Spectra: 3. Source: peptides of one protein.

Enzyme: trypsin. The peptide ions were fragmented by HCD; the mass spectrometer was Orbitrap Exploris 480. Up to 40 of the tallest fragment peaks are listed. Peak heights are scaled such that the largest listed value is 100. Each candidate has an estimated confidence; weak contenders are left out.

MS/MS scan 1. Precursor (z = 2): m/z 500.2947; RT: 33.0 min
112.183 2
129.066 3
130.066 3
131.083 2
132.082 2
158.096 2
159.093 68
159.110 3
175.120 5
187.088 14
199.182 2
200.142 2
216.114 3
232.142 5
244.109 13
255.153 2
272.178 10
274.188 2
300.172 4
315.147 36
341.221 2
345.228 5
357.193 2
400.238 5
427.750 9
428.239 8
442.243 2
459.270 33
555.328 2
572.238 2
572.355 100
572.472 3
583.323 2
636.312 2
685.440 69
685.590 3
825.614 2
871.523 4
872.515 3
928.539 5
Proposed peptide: AGWIINLGR
Assignment confidence: 99%
Could also be: none in contention
Peak labels: 129.066: b2; 158.096: y1-NH3; 159.093: W immonium; 175.120: y1; 216.114: int(GW-CO); 232.142: y2; 244.109: int(GW); 272.178: int(WI-CO); 300.172: int(WI); 315.147: b3; 341.221: int(IIN); 345.228: y3; 357.193: int(GWI); 427.750: y7-NH3 2+; 442.243: y4-NH3; 459.270: y4; 555.328: y5-NH3; 572.355: y5; 685.440: y6; 871.523: y7; 928.539: y8

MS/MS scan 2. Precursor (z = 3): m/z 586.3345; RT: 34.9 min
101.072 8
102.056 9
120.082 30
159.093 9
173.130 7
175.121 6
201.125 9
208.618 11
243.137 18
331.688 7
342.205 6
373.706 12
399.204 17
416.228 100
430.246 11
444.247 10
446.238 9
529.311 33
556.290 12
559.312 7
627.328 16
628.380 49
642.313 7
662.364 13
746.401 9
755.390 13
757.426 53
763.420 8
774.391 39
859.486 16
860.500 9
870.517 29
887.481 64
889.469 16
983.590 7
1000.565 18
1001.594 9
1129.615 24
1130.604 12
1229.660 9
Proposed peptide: GDRVQAFIIEVLPSGR
Assignment confidence: 99%
Could also be: none in contention
Peak labels: 101.072: Q immonium; 102.056: E immonium; 120.082: F immonium; 175.121: y1; 208.618: y4 2+; 243.137: int(IE); 342.205: int(IEV); 399.204: y4-NH3; 416.228: y4; 444.247: b8 2+; 529.311: y5; 556.290: b5; 627.328: b6; 628.380: y6; 662.364: b12-H2O 2+; 746.401: a7; 757.426: y7; 763.420: b14 2+; 774.391: b7; 859.486: a8; 870.517: y8; 887.481: b8; 983.590: y9; 1000.565: b9; 1129.615: b10

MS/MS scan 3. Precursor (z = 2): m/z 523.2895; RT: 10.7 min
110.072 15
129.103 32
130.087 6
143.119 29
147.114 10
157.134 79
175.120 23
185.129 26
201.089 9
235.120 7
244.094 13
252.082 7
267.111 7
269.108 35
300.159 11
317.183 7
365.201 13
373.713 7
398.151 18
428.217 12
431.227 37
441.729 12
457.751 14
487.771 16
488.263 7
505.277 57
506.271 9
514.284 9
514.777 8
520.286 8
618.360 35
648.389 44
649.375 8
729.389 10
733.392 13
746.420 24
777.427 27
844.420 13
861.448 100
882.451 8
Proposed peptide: AIDQISKDR
Assignment confidence: 99%
Could also be: none in contention
Peak labels: 157.134: a2; 175.120: y1; 185.129: b2; 244.094: int(DQ); 300.159: b3; 365.201: y6-NH3 2+; 373.713: y6 2+; 428.217: b4; 431.227: y7 2+; 487.771: y8 2+; 505.277: y4; 514.284: parent-H2O 2+; 514.777: parent-NH3 2+; 618.360: y5; 729.389: y6-NH3; 746.420: y6; 844.420: y7-NH3; 861.448: y7

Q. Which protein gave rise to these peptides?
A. Transcription termination/antitermination protein NusA (nusA, A0A4P6HLR2, Solidesulfovibrio carbinolicus).

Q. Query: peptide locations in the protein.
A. AIDQISKDR (7-15), AGWIINLGR (149-157), GDRVQAFIIEVLPSGR (176-191).

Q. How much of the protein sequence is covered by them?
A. Coverage by residue: 34 of 471 (7%).